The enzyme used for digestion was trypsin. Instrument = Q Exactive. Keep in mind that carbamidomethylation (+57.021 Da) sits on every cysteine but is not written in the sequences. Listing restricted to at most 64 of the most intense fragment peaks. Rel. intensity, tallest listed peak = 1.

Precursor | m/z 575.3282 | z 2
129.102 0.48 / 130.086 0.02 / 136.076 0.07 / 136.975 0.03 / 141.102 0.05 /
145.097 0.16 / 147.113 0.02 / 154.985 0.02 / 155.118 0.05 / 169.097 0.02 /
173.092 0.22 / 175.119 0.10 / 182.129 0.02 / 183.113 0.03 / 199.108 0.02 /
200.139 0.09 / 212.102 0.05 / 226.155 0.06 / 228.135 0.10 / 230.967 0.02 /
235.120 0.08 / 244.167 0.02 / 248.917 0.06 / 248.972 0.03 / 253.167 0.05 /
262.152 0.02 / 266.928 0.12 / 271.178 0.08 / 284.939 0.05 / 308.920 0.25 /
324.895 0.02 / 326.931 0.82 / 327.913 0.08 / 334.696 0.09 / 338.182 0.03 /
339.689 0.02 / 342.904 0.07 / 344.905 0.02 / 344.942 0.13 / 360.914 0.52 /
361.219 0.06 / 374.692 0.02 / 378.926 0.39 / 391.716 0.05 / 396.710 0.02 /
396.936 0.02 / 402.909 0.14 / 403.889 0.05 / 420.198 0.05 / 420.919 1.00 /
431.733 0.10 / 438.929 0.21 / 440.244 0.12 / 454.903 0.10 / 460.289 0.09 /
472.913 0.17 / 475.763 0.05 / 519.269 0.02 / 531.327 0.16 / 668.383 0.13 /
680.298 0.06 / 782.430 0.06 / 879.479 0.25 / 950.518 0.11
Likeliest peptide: AKAPNHAVVSR (very strong, 98%)
PTMs: none
Chemical formula: C49H84N18O14
Calculated monoisotopic mass: 1148.6414 Da
Mass error: +0.4 ppm
Explained intensity: 23%
Backbone bonds with an ion: 9 of 10
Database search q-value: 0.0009
Measured neutral mass: 1148.642 Da
Cleavage: one end was not made by the enzyme
Explained peaks:
mz,ion
175.119,y1
262.152,y2
361.219,y3
460.289,y4
531.327,y5
668.383,y6
334.696,y6^2+
782.430,y7
391.716,y7^2+
879.479,y8
440.244,y8^2+
950.518,y9
475.763,y9^2+
200.139,b2
271.178,b3
431.733,y8-17^2+
182.129,b2-18
183.113,b2-17
253.167,b3-18
420.198,APNH internal
519.269,PNHAV internal